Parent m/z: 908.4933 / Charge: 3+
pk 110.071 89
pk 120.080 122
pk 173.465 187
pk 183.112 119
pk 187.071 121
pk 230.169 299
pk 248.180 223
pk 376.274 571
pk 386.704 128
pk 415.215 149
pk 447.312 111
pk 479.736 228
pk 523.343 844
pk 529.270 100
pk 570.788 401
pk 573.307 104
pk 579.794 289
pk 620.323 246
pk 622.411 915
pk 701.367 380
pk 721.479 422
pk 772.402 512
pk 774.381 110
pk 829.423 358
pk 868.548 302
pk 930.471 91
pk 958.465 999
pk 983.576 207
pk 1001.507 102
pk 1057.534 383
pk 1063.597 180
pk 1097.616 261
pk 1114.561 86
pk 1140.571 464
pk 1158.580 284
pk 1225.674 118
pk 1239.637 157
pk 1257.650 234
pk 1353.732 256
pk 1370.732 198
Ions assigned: b7 (958.465), y3 (622.411), y2 (523.343), y1 (376.274), b5 (772.402), b9-H2O (1140.571), y4 (721.479), b8 (1057.534), b4 (701.367), b6 (829.423), y5 (868.548), whole tag (230.169), b9 (1158.580), y7 (1097.616), y10 (1353.732), b10 (1257.650), y6 (983.576), b11 (1370.732), b10-H2O (1239.637), immonium F (120.080), internal-GE (187.071), y8 (1225.674), b3 (573.307), a7 (930.471)
Rank 1: [TMT6plex]-VDEQAGEVTVLGAQNDFVVFK[TMT6plex]
Probability: 0.99
Mods: a TMT 6/10/11-plex tag on the N-terminus and a TMT 6/10/11-plex tag on K21 | Chemical formula: C117[13C]8H197N27[15N]2O38 | Calculated monoisotopic mass: 2722.4583 Da | Matched intensity: 76% | Cleavages seen: 17 of 20 | Protein's organism: Chaetomium thermophilum | Order taken from the database: V1-E3, G12-A13

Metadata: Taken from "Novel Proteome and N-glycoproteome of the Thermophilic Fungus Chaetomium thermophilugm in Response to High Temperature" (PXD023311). Taxonomy: Thermochaetoides thermophila. Sample details: strain: CGMCC 3.17990; material: mycelium; medium: CCM medium; time: 3 days growth; temperature: 30, 50 and 55 °C mixed in one TMT set; fraction: 14. Digestion: trypsin. Mass spectrometer Q Exactive Plus, fragmentation HCD.